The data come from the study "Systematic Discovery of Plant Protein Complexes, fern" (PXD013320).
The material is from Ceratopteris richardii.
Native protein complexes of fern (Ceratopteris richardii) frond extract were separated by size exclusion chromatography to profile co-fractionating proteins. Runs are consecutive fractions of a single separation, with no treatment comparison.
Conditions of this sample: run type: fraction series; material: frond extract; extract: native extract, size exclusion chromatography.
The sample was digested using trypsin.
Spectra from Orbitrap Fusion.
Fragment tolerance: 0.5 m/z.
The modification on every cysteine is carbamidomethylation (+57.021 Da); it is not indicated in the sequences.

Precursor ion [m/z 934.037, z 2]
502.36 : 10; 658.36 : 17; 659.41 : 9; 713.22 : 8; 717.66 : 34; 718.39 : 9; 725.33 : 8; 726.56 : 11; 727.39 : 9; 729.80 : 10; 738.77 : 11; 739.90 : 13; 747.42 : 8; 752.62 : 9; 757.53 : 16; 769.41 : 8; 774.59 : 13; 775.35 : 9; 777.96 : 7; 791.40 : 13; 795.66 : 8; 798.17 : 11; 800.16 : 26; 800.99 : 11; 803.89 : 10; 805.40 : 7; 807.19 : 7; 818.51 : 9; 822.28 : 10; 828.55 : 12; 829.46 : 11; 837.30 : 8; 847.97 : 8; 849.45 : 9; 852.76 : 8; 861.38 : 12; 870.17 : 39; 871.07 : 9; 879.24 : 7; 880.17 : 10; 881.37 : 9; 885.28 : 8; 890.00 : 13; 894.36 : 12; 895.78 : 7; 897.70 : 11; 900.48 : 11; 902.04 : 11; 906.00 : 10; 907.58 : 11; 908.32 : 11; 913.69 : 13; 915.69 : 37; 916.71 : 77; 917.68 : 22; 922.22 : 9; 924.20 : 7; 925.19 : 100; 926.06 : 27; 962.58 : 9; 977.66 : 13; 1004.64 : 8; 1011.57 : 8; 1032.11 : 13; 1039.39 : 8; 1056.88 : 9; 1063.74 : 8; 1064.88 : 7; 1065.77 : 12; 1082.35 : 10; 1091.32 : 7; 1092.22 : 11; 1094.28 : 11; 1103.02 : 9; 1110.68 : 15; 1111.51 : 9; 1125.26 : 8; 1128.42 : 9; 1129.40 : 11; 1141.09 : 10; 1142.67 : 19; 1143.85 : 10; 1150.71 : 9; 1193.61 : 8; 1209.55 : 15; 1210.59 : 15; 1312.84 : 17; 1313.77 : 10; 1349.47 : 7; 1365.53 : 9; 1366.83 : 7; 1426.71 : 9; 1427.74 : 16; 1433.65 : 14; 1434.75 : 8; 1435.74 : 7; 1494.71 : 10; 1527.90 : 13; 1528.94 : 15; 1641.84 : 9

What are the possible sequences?
KPNTNGLNLSAVGVELLK
Assignment confidence: confident

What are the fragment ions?
502.36 is y4, 658.36 is y6 +GV, 757.53 is y7 +V, 828.55 is y8 +A, 915.69 is y9 +S, 1142.67 is y11 +NL, 1312.84 is y13 +GL, 1527.90 is y15 +TN, 1641.84 is y16 +N, 870.17 is y17²⁺ +P, 725.33 is b7, 1110.68 is b11, 1011.57 is a10 or y10-NH3, 925.19 is parent-H2O²⁺, 659.41 is y6+i, 1111.51 is b11+i, 1143.85 is y11+i, 1313.77 is y13+i